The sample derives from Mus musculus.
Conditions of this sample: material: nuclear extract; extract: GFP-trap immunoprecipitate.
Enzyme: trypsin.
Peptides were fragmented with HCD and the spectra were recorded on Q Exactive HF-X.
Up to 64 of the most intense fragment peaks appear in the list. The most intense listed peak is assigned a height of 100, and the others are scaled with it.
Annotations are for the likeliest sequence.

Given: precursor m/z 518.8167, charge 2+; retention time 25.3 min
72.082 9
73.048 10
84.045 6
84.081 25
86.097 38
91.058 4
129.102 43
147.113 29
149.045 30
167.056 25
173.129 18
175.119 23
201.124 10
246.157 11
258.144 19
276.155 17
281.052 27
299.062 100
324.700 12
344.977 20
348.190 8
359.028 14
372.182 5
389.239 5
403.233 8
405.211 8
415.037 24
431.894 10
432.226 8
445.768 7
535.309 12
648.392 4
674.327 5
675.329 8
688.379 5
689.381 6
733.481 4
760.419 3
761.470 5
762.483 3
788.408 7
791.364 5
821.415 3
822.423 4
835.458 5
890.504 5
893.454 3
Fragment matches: 84.045 is immonium E-H2O, 84.081 is immonium K-NH3, 86.097 is immonium L/I, 129.102 is y(1)-H2O, 147.113 is y(1), 258.144 is y(2)-H2O, 276.155 is y(2), 324.700 is b(5)^2+, 389.239 is y(3), 445.768 is b(7)^2+, 535.309 is b(4), 648.392 is b(5), 733.481 is a(6), 761.470 is b(6)
Proposed sequence: RLQHLLEK
Posterior probability: 98%
Molecular formula: C46H81N15O12; Theoretical neutral mass: 1035.6189 Da; Matched intensity: 35%; Bonds covered: 4 of 7; Source protein: Lymphocyte-specific helicase (Hells, Q60848); Location: 51-58; Order taken from the database: R1-H4